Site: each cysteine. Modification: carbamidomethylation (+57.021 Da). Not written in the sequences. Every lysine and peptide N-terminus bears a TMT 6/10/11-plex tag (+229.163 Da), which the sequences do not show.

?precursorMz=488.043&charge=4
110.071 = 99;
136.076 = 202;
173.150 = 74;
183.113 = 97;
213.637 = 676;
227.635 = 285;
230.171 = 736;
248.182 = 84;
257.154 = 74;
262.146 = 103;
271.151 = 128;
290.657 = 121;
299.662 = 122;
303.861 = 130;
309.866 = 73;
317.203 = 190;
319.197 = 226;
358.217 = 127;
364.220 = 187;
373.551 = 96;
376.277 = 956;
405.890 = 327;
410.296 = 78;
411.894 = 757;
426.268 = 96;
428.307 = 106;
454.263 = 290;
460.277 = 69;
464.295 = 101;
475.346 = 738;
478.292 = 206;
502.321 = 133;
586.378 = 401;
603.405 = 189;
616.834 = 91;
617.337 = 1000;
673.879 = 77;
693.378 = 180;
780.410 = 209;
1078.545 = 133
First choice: SHSGKYDLQVK [0.99]
Chemical formula: C79[13C]12H148N19[15N]3O24
Calculated mass: 1948.1350 Da
Share of listed intensity explained: 74%
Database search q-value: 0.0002
Precursor neutral mass: 1948.143 Da
Peak assignments:
ion	m/z
y1	376.277
y2	475.346
y3	603.405
b1	317.203
b2	454.263
b2++	227.635
b3++	271.151
b4++	299.662
b5++	478.292
b5+++	319.197
b6+++	373.551
b7++	617.337
b7+++	411.894
b8++	673.879
y3-NH3	586.378
b3-H2O++	262.146
b4-H2O++	290.657
a2	426.268
SGK internal	502.321
GKYD internal	693.378
H immonium	110.071
Y immonium	136.076
whole tag	230.171

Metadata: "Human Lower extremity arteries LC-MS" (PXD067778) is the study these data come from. Organism: Homo sapiens. The study screens proteins in lower extremity arteries from patients with type 2 diabetes and from non-diabetic controls to find therapeutic targets for diabetic vascular complications. Three diabetic and three control artery samples, obtained at amputation, were labelled with a 6-plex TMT and measured together in repeated injections. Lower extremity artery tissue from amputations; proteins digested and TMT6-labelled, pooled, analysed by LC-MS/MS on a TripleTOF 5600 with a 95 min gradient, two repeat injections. Sample conditions: material: lower extremity artery. Proteolytic enzyme: trypsin. Instrument used: TripleTOF 5600. Fragmentation used: HCD.